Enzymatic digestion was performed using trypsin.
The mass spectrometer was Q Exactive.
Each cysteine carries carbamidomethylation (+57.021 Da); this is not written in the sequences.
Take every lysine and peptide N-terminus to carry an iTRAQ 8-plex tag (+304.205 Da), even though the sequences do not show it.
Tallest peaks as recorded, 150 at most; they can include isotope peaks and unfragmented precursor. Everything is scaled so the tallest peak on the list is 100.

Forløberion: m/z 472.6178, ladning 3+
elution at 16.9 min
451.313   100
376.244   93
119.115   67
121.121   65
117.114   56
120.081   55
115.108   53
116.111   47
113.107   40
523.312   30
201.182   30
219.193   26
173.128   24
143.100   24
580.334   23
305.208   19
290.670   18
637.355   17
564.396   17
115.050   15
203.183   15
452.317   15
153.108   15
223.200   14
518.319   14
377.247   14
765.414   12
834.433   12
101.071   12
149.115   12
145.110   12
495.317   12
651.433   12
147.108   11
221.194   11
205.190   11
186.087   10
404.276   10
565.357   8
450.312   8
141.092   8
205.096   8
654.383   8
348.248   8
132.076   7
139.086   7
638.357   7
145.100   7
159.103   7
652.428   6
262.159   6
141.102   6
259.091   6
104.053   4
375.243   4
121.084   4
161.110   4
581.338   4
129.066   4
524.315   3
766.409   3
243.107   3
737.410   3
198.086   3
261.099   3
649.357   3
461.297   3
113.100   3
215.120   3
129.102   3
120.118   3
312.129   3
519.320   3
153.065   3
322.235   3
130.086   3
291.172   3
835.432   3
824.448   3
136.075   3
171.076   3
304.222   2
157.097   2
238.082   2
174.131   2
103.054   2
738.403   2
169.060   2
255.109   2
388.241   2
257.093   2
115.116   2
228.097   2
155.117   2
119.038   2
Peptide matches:
  AFGGQSLK 99%
Elemental formula: C50[13C]14H106N16[15N]2O17 | Calculated mass: 1414.8394 Da | Mass error: -5.5 ppm | Bonds covered: 7 of 7 | Measured neutral mass: 1414.832 Da | Order taken from the database: none
Labelled peaks: 451.313 (y1), 564.396 (y2), 651.433 (y3), 376.244 (b1), 523.312 (b2), 580.334 (b3), 637.355 (b4), 765.414 (b5), 834.433 (b6-H2O), 348.248 (a1), 495.317 (a2), 115.050 (int. GG), 186.087 (int. GQ), 205.096 (int. FG), 243.107 (int. GGQ), 101.071 (Q immonium), 305.208 (intact tag), 113.107 (reporter), 115.108 (reporter), 115.116 (reporter), 116.111 (reporter), 117.114 (reporter), 119.115 (reporter), 120.118 (reporter), 121.121 (reporter), 377.247 (b1+i), 452.317 (y1+i), 524.315 (b2+i), 581.338 (b3+i), 638.357 (b4+i), 835.432 (b6-H2O+i)